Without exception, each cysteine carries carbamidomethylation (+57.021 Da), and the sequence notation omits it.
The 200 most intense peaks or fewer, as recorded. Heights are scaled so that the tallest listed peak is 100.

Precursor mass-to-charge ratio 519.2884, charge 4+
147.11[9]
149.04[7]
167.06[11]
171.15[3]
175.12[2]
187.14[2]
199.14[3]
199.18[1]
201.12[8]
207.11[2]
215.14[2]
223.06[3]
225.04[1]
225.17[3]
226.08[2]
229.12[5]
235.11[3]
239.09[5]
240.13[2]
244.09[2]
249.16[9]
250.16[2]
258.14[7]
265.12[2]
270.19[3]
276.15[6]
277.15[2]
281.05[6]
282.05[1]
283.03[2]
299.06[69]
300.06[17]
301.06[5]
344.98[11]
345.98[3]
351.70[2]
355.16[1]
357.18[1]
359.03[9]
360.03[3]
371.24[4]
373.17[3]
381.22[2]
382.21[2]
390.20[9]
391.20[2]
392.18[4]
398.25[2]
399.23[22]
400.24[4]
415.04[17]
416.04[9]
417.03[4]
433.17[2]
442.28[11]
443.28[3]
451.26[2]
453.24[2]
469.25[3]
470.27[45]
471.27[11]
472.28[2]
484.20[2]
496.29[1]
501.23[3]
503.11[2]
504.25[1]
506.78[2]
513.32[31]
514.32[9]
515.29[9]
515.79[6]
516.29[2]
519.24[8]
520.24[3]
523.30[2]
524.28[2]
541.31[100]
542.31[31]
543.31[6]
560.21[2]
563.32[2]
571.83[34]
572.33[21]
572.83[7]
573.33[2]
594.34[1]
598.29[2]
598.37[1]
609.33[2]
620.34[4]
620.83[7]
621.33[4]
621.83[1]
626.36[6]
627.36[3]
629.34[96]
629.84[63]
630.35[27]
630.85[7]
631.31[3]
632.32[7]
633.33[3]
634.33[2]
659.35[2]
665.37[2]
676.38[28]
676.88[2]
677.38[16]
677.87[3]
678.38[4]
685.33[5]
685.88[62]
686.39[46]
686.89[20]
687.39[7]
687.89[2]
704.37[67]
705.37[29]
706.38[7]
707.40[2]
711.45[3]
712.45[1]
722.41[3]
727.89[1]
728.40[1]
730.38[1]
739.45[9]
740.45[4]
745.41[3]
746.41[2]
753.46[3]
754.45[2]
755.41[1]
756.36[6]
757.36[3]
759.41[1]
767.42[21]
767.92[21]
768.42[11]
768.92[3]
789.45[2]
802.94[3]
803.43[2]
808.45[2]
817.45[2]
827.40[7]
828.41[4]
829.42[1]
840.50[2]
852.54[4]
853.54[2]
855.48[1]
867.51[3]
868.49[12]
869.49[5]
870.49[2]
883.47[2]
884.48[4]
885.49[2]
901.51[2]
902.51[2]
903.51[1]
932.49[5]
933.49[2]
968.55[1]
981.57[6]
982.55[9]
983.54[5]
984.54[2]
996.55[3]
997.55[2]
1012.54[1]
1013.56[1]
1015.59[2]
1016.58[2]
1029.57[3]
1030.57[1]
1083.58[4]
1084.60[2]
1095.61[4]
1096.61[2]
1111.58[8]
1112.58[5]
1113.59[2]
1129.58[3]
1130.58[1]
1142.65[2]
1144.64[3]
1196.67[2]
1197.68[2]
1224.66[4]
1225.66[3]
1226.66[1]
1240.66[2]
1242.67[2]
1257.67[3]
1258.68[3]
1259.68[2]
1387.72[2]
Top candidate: RLEAAYLDLQRILENEK (prob. 99%)
Theoretical neutral mass: 2073.1219 Da
Mass error: +1.3 ppm
Bonds covered: 14 of 16
Protein: Tubulin-specific chaperone A (TBCA, O75347)
Position in protein: 70-86
Taxon: Homo sapiens
Order not shown by the fragments: R1-L2, L13-E14
Peak labels: 147.11 y1 | 276.15 y2 | 390.20 y3 | 632.32 y5 | 745.41 y6 | 901.51 y7 | 451.26 y7^2 | 1029.57 y8 | 515.29 y8^2 | 1142.65 y9 | 571.83 y9^2 | 1257.67 y10 | 629.34 y10^2 | 685.88 y11^2 | 767.42 y12^2 | 802.94 y13^2 | 270.19 b2 | 399.23 b3 | 470.27 b4 | 541.31 b5 | 704.37 b6 | 817.45 b7 | 932.49 b8 | 665.37 b11^2 | 258.14 y2-H2O | 373.17 y3-NH3 | 501.23 y4-H2O | 884.48 y7-NH3 | 1012.54 y8-NH3 | 506.78 y8-NH3^2 | 563.32 y9-NH3^2 | 1240.66 y10-NH3 | 620.34 y10-H2O^2 | 620.83 y10-NH3^2 | 381.22 b3-H2O | 382.21 b3-NH3 | 453.24 b4-NH3 | 524.28 b5-NH3 | 371.24 a3 | 442.28 a4 | 513.32 a5 | 676.38 a6 | 201.12 int(LD-CO) | 207.11 int(AY-CO) | 226.08 int(EN-H2O) | 229.12 int(LD) | 235.11 int(AY) | 244.09 int(EN) | 249.16 int(YL-CO) | 277.15 int(YL) | 357.18 int(DLQ) | 392.18 int(YLD) | 398.25 int(LQR) | 250.16 int(YL-CO)+i | 391.20 y3+i | 400.24 b3+i | 443.28 a4+i | 471.27 b4+i | 472.28 b4+2i | 514.32 a5+i | 515.79 y8^2+i | 516.29 y8^2+2i | 542.31 b5+i | 543.31 b5+2i | 572.33 y9^2+i | 572.83 y9^2+2i | 573.33 y9^2+3i | 621.33 y10-NH3^2+i | 621.83 y10-NH3^2+2i | 629.84 y10^2+i | 630.35 y10^2+2i | 630.85 y10^2+3i | 633.33 y5+i | 634.33 y5+2i | 677.38 a6+i | 678.38 a6+2i | 686.39 y11^2+i | 686.89 y11^2+2i | 687.39 y11^2+3i | 705.37 b6+i | 706.38 b6+2i | 746.41 y6+i | 767.92 y12^2+i | 768.42 y12^2+2i | 768.92 y12^2+3i | 803.43 y13^2+i | 902.51 y7+i | 933.49 b8+i | 1030.57 y8+i | 1258.68 y10+i | 1259.68 y10+2i

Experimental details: Species of origin: Homo sapiens. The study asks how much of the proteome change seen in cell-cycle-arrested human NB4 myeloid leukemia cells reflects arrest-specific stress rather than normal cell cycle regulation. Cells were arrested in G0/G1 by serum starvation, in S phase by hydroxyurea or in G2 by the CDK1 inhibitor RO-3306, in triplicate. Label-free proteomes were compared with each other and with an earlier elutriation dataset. The sample: strain: NB4; material: cells; medium: RPMI-1640; method: label-free nanoLC-MS/MS, Q Exactive, Top10 HCD. The enzyme used for digestion was trypsin. MS2 fragmentation method: HCD.